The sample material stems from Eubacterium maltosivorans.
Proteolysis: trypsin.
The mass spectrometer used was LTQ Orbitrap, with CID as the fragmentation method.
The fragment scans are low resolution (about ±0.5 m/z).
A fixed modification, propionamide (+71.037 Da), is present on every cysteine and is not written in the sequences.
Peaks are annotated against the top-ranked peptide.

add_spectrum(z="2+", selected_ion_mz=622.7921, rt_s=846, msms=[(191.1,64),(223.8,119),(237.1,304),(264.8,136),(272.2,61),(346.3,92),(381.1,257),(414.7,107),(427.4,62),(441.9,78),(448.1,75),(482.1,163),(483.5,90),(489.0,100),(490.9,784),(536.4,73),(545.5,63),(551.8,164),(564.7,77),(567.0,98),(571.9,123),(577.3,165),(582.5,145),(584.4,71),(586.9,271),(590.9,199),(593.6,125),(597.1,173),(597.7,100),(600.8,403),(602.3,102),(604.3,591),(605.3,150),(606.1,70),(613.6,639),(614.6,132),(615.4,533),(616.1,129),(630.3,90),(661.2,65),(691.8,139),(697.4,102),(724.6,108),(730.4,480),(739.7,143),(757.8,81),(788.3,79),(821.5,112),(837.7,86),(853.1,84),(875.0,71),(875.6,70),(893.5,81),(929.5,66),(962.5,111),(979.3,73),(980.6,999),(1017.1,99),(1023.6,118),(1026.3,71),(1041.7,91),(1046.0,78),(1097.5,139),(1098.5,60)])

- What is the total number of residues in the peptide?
  Number of residues: 11.

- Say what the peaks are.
  980.6,y9
490.9,y9(2+)
613.6,parent-H2O(2+)
615.4,y6
730.4,y7
237.1,a2
1023.6,b9-H2O
962.5,y9-H2O
1041.7,b9
630.3,b5
893.5,y8
875.6,y8-H2O

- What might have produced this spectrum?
  TYSYDPDKAGK
Certainty: 99%
Alternatives: none close